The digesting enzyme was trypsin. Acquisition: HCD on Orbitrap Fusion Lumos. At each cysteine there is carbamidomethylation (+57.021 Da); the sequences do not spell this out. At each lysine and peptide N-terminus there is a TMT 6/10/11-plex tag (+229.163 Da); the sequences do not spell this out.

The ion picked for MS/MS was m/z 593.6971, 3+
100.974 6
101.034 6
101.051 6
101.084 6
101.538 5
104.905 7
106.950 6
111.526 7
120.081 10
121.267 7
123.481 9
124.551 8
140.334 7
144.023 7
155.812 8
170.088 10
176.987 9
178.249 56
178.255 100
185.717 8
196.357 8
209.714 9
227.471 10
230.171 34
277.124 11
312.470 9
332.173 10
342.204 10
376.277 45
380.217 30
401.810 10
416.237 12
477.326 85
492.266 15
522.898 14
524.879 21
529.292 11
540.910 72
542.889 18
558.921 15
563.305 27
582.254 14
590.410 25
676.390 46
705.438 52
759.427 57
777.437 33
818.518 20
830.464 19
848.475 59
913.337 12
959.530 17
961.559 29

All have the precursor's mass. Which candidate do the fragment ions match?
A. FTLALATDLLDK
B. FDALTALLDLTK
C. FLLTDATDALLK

B, sequence FDALTALLDLTK. Matched b and y ions by option: 1 for A, 11 for B and 1 for C.

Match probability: 0.99
Labelled peaks:
| m/z | ion |
|---|---|
| 376.277 | y1 |
| 477.326 | y2 |
| 590.410 | y3 |
| 705.438 | y4 |
| 818.518 | y5 |
| 492.266 | b2 |
| 563.305 | b3 |
| 676.390 | b4 |
| 777.437 | b5 |
| 848.475 | b6 |
| 961.559 | b7 |
| 759.427 | b5-H2O |
| 830.464 | b6-H2O |
| 342.204 | int. LLD |
| 120.081 | imm F |
| 230.171 | intact tag |